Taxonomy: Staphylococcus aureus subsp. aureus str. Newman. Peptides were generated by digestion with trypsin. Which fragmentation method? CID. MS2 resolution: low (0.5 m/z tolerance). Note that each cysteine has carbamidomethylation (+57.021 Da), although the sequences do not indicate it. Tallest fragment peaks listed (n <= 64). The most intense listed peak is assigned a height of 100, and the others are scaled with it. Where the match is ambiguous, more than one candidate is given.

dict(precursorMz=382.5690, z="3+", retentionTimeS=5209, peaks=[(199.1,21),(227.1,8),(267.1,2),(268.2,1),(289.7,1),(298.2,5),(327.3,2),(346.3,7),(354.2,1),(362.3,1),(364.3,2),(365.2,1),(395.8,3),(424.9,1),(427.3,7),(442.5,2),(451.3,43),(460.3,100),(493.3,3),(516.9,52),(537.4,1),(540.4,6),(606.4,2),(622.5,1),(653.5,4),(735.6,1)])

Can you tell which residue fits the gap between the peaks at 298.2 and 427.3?
The separation is 129.1, consistent with glutamate (E) at residue mass 129.0.

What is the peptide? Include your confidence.
1. LIEHLLEIR(+10.01) 99%

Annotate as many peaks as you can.
199.1  a2+
227.1  b2+
298.2  y2+
327.3  y5++
395.8  y6++
427.3  y3+
451.3  y7-H2O++
460.3  y7++
493.3  b4+
516.9  y8++
540.4  y4+
653.5  y5+

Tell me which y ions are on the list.
y2, y3, y4, y5, y6, y7 and y8.

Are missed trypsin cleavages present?
Zero missed sites.

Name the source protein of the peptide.
HPr kinase/phosphorylase (hprK, A6QF68), residues 194 to 202.

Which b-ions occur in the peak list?
b2 and b4.